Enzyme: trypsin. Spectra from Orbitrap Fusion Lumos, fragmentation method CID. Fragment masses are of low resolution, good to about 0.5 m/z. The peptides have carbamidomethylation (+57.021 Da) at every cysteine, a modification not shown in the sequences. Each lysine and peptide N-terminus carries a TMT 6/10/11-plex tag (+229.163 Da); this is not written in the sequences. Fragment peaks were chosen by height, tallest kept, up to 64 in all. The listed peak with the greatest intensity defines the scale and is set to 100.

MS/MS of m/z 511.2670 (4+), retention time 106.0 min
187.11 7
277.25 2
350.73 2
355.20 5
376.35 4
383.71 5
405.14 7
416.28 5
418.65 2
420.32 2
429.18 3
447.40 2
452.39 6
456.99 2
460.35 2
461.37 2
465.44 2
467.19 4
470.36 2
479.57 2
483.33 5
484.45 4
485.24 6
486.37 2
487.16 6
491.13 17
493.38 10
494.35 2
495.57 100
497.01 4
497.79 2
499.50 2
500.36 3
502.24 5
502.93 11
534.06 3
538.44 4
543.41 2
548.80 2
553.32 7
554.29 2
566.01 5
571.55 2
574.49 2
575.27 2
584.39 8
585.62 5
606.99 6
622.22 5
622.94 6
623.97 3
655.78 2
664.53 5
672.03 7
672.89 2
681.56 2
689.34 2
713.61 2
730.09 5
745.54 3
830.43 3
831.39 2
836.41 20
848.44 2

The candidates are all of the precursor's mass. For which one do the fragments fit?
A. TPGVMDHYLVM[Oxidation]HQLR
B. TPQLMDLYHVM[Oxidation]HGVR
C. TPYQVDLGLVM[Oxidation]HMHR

Which one? A, TPGVMDHYLVM[Oxidation]HQLR. Match counts for b and y ions: 23 for A, 6 for B and 5 for C.

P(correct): 0.99
Peak identities: y3 416.28; y4 553.32; y8^2+ 538.44; y9^2+ 606.99; y10^2+ 664.53; b3 485.24; b4 584.39; b6 830.43; b3 isotope 486.37; y4 isotope 554.29; b6 isotope 831.39